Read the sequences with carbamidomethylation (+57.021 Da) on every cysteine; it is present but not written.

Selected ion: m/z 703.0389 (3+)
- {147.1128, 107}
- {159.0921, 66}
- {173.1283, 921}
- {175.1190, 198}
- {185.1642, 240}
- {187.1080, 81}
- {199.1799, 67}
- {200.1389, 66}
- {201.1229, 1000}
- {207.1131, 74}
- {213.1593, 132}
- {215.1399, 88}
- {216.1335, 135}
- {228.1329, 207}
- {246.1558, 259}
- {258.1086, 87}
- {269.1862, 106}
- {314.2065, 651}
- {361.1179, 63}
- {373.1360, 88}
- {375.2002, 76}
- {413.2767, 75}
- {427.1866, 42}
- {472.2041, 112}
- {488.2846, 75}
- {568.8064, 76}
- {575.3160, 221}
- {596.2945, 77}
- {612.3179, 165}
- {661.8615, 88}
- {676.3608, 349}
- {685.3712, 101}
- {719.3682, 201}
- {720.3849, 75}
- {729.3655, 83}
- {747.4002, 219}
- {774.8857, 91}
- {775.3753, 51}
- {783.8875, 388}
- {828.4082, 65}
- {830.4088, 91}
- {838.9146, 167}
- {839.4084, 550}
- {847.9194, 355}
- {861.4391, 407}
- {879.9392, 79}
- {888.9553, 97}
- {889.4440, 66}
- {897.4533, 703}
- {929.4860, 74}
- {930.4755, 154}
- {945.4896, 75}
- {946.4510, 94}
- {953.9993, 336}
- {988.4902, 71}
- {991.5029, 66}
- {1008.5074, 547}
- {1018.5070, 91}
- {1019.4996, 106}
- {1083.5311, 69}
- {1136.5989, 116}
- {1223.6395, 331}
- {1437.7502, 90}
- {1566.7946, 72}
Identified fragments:
m/z 173.1283: a2
m/z 175.1190: y1
m/z 185.1642: int IV-CO
m/z 187.1080: int VS
m/z 200.1389: int VQ-CO
m/z 201.1229: b2
m/z 213.1593: int IV
m/z 216.1335: int SK
m/z 228.1329: int VQ
m/z 246.1558: y2
m/z 258.1086: int QE
m/z 314.2065: b3
m/z 373.1360: int QED
m/z 375.2002: y3
m/z 413.2767: b4
m/z 472.2041: int VQED
m/z 488.2846: y4
m/z 568.8064: y10++
m/z 575.3160: y5
m/z 612.3179: y11++
m/z 661.8615: y12++
m/z 676.3608: y6
m/z 719.3682: y13++
m/z 747.4002: y7
m/z 774.8857: y14-H2O++
m/z 775.3753: y14-NH3++
m/z 783.8875: y14++
m/z 838.9146: y15-H2O++
m/z 839.4084: y15-NH3++
m/z 847.9194: y15++
m/z 861.4391: y8
m/z 888.9553: y16-NH3++
m/z 897.4533: y16++
m/z 945.4896: y17-NH3++
m/z 953.9993: y17++
m/z 1008.5074: y9
m/z 1136.5989: y10
m/z 1223.6395: y11
m/z 1437.7502: y13
m/z 1566.7946: y14
Leading candidate: SLIVQEDVSKFNATSLEAR, probability 99%
Mods: none; Molecular formula: C91H151N25O32; Calculated mass: 2106.0957 Da; Mass error: -0.4 ppm; Matched intensity: 84%; Cleavages seen: 17 of 18; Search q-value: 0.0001; Residues the ladder does not order: S1-L2

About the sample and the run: Enzymatic digestion was performed using trypsin.